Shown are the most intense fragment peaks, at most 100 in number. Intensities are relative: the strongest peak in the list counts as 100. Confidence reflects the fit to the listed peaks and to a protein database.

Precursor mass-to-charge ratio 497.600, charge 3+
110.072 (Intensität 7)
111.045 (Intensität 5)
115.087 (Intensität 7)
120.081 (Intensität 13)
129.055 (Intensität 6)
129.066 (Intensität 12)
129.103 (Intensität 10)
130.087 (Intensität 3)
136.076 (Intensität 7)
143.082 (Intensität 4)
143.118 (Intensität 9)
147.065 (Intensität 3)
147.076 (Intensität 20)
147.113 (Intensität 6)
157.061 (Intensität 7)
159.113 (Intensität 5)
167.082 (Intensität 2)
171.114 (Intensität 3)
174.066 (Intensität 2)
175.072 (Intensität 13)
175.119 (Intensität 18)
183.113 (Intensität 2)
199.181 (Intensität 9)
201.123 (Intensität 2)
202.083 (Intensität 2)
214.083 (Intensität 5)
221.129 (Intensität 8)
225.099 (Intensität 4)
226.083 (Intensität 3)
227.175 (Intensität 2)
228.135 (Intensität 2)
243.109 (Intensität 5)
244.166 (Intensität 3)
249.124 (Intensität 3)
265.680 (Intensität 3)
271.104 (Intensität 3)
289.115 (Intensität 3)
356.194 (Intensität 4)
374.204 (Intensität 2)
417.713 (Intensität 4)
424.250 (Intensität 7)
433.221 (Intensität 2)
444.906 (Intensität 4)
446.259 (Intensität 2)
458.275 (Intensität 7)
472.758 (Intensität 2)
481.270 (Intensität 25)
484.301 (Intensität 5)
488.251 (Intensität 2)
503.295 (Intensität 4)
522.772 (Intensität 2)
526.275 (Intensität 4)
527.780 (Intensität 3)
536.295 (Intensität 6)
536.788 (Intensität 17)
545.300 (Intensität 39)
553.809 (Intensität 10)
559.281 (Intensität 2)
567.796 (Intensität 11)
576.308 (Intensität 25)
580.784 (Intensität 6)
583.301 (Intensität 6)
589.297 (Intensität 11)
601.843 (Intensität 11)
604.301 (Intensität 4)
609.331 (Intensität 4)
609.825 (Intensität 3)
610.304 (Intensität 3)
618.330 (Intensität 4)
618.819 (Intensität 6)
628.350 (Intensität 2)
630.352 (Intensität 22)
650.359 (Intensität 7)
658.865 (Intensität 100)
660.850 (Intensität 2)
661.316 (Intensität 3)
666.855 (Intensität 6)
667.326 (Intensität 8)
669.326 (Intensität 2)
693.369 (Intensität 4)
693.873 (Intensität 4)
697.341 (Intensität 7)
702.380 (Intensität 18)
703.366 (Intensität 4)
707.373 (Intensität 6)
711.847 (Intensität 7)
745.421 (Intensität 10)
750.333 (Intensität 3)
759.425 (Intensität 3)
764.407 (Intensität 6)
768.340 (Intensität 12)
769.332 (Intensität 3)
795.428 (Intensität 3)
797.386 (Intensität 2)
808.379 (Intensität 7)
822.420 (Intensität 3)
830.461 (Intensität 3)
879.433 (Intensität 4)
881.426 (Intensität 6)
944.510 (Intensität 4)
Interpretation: SSGGLQNAQFGIRR
Reliability: 0.99
Other contenders: none
Mods: none; Calculated monoisotopic mass: 1489.7750 Da; Bond coverage: 8 of 13; From protein: N-acetylglucosamine-1-phosphodiester alpha-N-acetylglucosaminidase (NAGPA, Q9UK23); Residues: 161-174; Neutral mass: 1489.778 Da; Order not fixed by the main ion series: A8-R13
Fragment annotation: 175.119 (y1), 424.250 (y7++), 481.270 (y8++), 545.300 (y9++), 601.843 (y10++), 630.352 (y11++), 658.865 (y12++), 702.380 (y13++), 175.072 (b2), 289.115 (b4), 484.301 (y4-NH3), 759.425 (y6-NH3), 830.461 (y7-NH3), 944.510 (y8-NH3), 472.758 (y8-NH3++), 536.788 (y9-NH3++), 693.369 (y13-H2O++), 693.873 (y13-NH3++), 157.061 (b2-H2O), 214.083 (b3-H2O), 271.104 (b4-H2O), 147.076 (a2), 143.118 (int. GL-CO), 171.114 (int. GL), 202.083 (int. SGG), 228.135 (int. GGL), 243.109 (int. QN), 356.194 (int. LQN), 120.081 (imm F)

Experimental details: Biological source: Homo sapiens. The data were collected using HCD fragmentation.